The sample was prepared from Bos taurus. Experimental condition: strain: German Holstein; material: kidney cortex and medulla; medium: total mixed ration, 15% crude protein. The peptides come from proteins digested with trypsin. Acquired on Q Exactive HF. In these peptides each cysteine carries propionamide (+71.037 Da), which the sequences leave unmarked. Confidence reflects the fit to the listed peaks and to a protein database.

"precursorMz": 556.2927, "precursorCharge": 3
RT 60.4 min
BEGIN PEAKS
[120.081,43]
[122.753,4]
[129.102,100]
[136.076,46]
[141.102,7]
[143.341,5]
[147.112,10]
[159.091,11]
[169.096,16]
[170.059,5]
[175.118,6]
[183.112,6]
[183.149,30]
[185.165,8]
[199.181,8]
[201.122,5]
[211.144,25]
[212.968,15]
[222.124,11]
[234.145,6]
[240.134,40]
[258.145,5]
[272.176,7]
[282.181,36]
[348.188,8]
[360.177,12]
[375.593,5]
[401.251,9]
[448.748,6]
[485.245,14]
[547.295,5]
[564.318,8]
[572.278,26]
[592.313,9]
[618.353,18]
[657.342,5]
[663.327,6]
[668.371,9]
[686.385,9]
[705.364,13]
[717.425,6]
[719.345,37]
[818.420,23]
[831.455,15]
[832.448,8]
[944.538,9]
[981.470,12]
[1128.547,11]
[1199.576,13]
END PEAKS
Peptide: EKPLAFYVFSHNSK
Chance of being right: 0.99
Competing matches: none in contention
Modified residues: none; Chemical formula: C79H115N19O21; Monoisotopic mass: 1665.8515 Da; Share of listed intensity explained: 74%; Cleavages seen: 11 of 13; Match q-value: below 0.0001; Species: Bos taurus; Order not fixed by the main ion series: E1-K2, P3-L4
Fragment annotation: 120.08 [imm. F], 129.10 [y_1-18], 136.08 [imm. Y], 147.11 [y_1], 169.10 [b_3-18^2], 183.15 [internal PL-28], 211.14 [internal PL], 234.15 [y_2], 240.13 [b_2-18], 258.15 [b_2], 282.18 [internal PLA], 348.19 [y_3], 360.18 [y_6^2], 485.25 [y_4], 572.28 [y_5], 592.31 [internal PLAFY], 668.37 [b_6-18], 686.39 [b_6], 705.36 [y_12^2], 719.35 [y_6], 818.42 [y_7], 981.47 [y_8], 1128.55 [y_9], 1199.58 [y_10]